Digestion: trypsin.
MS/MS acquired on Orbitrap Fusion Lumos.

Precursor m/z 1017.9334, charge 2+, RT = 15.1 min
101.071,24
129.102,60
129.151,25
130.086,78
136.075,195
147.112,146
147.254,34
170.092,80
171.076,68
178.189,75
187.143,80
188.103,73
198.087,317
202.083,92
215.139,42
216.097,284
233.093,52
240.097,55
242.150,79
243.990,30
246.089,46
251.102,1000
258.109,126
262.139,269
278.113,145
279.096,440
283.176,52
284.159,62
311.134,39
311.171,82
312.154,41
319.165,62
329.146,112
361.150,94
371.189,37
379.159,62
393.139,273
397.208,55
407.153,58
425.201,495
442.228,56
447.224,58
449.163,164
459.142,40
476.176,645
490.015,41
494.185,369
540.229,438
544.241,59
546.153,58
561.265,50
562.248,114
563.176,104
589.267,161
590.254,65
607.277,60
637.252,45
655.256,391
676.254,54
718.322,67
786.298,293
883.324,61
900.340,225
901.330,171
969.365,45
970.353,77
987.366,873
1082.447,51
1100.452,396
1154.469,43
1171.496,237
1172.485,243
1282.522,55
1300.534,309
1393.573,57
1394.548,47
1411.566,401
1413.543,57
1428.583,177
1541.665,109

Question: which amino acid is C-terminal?
Lysine (K)

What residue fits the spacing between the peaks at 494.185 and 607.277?
The two peaks differ by 113.092; this matches leucine or isoleucine (L/I), residue mass 113.084.

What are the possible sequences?
DYNTLQEALSNMDDYDK 99%

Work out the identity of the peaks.
101.07 immonium Q | 129.10 y1-H2O | 130.09 y1-NH3 | 136.08 immonium Y | 147.11 y1 | 187.14 int. TL-CO | 188.10 int. NT-CO | 198.09 int. NT-H2O | 202.08 int. SN | 215.14 int. TL | 216.10 int. NT | 240.10 int. QE-H2O | 242.15 int. LQ | 246.09 int. NM | 251.10 a2 | 258.11 int. QE | 262.14 y2 | 278.11 int. YN | 279.10 b2 | 311.13 int. QEA-H2O | 329.15 int. QEA | 361.15 int. YNT-H2O | 371.19 int. LQE | 379.16 int. YNT | 393.14 b3 | 425.20 y3 | 442.23 int. LQEA | 476.18 b4-H2O | 494.19 b4 | 540.23 y4 | 589.27 b5-H2O | 607.28 b5 | 637.25 y5-H2O | 655.26 y5 | 786.30 y6 | 900.34 y7 | 969.37 y8-H2O | 970.35 y8-NH3 | 987.37 y8 | 1082.45 y9-H2O | 1100.45 y9 | 1154.47 y10-NH3 | 1171.50 y10 | 1282.52 y11-H2O | 1300.53 y11 | 1411.57 y12-NH3 | 1428.58 y12 | 1541.67 y13

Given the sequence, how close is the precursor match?
Referenced to the computed m/z of 1017.9335, the error is -0.1 ppm.

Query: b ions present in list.
b2, b3, b4 and b5.

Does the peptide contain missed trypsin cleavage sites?
Zero missed sites.